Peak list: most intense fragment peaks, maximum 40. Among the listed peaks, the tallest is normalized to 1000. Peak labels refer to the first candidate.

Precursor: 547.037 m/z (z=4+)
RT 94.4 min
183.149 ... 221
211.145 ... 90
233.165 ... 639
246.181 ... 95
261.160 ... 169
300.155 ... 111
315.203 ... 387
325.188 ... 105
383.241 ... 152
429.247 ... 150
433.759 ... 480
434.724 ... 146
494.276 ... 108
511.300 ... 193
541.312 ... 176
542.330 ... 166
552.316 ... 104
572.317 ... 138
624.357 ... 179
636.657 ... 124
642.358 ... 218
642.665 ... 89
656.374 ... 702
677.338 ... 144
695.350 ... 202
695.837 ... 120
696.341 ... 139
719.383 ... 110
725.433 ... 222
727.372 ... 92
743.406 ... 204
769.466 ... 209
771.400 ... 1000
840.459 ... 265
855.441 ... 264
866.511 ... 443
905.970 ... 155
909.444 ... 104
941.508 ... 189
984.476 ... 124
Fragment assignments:
mz,ion
233.165,a2
246.181,y2
261.160,b2
383.241,y3
494.276,y4-17
511.300,y4
677.338,y12^2
719.383,b6
725.433,y6
840.459,y7
855.441,y15^2
905.970,y16^2
941.508,y8
Ranking:
- LFNTSRIPGEETDTIQHVK | 0.99
Mods: none
Theoretical neutral mass: 2184.1175 Da
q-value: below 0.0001
Protein match: Carnitine O-palmitoyltransferase 1, liver isoform (Cpt1a, P97742)
Taxon: Mus musculus
Measured neutral mass: 2184.119 Da
Another precursor seems to contribute: GVREVTEPLNLNPAK (3+, m/z 546.31): y3 315.203, y4 429.247, b5 541.312, y5 542.330, b6 642.358, y6 656.374, b7 771.400, y8 866.511

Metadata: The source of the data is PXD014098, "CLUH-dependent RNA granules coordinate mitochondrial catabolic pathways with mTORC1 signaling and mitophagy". The sample material stems from Mus musculus. The sample: material: primary hepatocytes; genotype: liver-specific Cluh knockout. The peptides result from digestion with trypsin. Precursors were fragmented using HCD; instrument: Q Exactive.